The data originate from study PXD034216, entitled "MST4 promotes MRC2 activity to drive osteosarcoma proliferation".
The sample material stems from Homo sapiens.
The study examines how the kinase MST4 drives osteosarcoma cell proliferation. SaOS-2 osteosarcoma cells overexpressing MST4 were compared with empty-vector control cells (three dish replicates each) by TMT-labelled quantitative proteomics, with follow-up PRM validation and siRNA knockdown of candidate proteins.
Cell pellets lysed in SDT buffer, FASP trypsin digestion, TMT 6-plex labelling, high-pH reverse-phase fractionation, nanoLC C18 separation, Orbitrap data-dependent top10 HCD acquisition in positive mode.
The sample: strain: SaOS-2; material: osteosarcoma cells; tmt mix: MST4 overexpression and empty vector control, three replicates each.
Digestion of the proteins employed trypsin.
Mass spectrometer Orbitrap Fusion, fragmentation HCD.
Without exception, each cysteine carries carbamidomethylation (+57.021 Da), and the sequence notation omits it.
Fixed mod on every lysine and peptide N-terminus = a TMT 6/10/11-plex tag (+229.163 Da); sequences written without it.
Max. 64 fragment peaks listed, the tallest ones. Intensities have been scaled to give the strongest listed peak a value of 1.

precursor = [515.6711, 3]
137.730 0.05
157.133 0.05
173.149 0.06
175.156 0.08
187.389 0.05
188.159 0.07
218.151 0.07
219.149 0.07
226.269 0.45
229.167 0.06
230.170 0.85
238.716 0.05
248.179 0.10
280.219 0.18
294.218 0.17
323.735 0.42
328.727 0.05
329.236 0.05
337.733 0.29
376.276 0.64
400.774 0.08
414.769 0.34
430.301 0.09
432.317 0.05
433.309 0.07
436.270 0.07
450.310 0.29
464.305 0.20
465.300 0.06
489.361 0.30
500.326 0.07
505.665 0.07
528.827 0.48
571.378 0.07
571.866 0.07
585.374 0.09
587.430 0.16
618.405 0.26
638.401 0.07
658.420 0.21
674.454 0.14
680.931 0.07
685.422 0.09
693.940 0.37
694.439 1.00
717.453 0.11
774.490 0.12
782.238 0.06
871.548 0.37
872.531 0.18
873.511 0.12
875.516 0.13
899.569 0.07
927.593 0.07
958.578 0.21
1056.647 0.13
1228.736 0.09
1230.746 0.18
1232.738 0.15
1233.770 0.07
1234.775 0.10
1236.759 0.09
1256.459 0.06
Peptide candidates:
  KSPGVEIK | secure, 99%
PTMs: only the fixed ones; Molecular formula: C62[13C]12H128N13[15N]3O18; Calculated mass: 1543.9906 Da; Error: +0.6 ppm; Bonds covered: 7 of 7; Taxon: Homo sapiens; Measured neutral mass: 1543.991 Da; Residues the ladder does not order: none
Fragment matches: 230.170 (cleaved tag); 294.218 (b1^2+); 328.727 (b2-H2O^2+); 337.733 (b2^2+); 376.276 (y1); 414.769 (b4^2+); 436.270 (y6^2+); 464.305 (b5^2+); 489.361 (y2); 528.827 (b6^2+); 585.374 (b7^2+); 587.430 (b1); 618.405 (y3); 674.454 (b2); 774.490 (y5); 871.548 (y6); 927.593 (b5); 958.578 (y7); 1056.647 (b6)